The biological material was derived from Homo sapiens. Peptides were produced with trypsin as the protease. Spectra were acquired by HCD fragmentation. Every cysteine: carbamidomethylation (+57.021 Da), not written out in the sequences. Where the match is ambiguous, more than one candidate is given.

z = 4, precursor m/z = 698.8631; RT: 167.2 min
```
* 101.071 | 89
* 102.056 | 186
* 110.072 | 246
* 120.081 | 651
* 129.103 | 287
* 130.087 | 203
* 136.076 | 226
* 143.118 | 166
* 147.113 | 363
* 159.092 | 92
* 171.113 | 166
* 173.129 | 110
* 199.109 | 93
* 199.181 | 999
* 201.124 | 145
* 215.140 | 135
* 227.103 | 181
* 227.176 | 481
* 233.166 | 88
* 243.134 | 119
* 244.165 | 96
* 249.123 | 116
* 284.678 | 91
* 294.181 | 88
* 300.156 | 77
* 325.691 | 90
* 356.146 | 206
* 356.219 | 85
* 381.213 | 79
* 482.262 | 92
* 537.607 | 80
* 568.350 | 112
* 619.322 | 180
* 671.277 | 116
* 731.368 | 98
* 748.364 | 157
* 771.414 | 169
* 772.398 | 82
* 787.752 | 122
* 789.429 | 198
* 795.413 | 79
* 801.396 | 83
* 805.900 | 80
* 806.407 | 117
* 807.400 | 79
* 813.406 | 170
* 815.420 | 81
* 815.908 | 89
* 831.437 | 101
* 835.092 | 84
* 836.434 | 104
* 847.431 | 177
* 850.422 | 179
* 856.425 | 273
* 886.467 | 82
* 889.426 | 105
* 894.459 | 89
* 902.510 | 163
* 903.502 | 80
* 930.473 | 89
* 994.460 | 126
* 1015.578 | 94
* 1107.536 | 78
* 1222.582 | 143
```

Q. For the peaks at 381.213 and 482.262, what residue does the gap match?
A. The two peaks differ by 101.049; this matches threonine (T), residue mass 101.048.

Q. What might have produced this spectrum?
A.
* ILEFVGRSLPEETVDLM(ox)VEHTSFK - 99%

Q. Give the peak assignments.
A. 102.056 immonium E, 110.072 immonium H, 120.081 immonium F, 129.103 y1-H2O, 130.087 y1-NH3, 147.113 y1, 173.129 internal SL-CO, 199.109 internal PE-CO, 199.181 a2, 201.124 internal SL, 215.140 internal LE-CO, 227.103 internal PE, 227.176 b2, 243.134 internal LE, 294.181 y2, 356.146 internal PEE, 356.219 b3, 381.213 y3, 482.262 y4, 619.322 y5, 748.364 y6, 847.431 y7, 889.426 y15²⁺, 902.510 b8, 930.473 y8-CH4SO, 994.460 y8, 1222.582 y10

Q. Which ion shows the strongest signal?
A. The signal at m/z 199.181 is annotated a2: the first 2 residues (IL), charge 1+, minus CO.

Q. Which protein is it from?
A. Sulfotransferase 1A2 (SULT1A2, P50226), residues 207 to 230.

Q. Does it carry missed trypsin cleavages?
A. The count is 1, after R7.

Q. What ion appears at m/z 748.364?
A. The peak at m/z 748.364 is assigned to y6, which represents the last 6 residues (EHTSFK), charge 1+.